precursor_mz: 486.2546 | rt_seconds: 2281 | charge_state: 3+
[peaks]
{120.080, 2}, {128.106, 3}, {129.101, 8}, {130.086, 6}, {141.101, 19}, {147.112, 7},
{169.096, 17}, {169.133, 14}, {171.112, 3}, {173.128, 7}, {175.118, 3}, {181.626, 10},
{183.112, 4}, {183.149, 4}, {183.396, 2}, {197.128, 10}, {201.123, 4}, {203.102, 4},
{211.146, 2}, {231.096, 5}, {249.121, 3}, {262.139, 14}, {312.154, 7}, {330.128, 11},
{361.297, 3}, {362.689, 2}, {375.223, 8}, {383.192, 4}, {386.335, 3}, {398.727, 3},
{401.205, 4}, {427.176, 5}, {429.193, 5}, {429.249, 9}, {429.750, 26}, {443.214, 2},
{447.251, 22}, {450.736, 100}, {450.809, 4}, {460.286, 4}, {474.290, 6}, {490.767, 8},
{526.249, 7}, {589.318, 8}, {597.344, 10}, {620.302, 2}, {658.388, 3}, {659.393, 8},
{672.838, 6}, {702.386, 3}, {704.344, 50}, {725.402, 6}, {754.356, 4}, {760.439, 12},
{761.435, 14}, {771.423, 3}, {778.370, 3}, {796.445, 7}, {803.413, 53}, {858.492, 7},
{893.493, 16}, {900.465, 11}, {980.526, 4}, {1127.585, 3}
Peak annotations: [(175.12, "y1 +R"), (460.29, "y4 +SVV"), (597.34, "y5 +H"), (725.40, "y6 +Q"), (796.45, "y7 +A"), (398.73, "y7++"), (893.49, "y8 +P"), (447.25, "y8++"), (980.53, "y9 +S"), (490.77, "y9++"), (1127.59, "y10 +F"), (201.12, "b2 +VT"), (620.30, "y11-NH3++"), (183.11, "b2-H2O"), (312.15, "b3-H2O"), (173.13, "a2"), (120.08, "imm F")]
Best candidate: VTEFSPAQHSVVR
Assignment confidence: 99%
Mods: none | Calculated mass: 1455.7470 Da | Precursor error: -3.5 ppm | Explained intensity: 18% | Cleavages seen: 9 of 12 | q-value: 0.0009 | Measured neutral mass: 1455.742 Da | Cleavage: one end was not made by the enzyme | Order not shown by the fragments: V1-T2, S10-V12

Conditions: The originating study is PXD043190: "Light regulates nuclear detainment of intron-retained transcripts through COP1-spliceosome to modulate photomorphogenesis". The sample comes from Arabidopsis thaliana. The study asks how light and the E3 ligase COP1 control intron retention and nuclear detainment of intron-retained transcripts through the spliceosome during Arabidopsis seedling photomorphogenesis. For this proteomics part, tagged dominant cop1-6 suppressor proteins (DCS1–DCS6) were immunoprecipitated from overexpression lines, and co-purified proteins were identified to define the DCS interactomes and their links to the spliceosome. Recorded for this sample: genotype: DCS2 overexpression (YFP tag); treatment: immunoprecipitation bait DCS2 (YFP tag). The protease here was trypsin. Mass spectrometer: Orbitrap Fusion. Fragmentation method: HCD.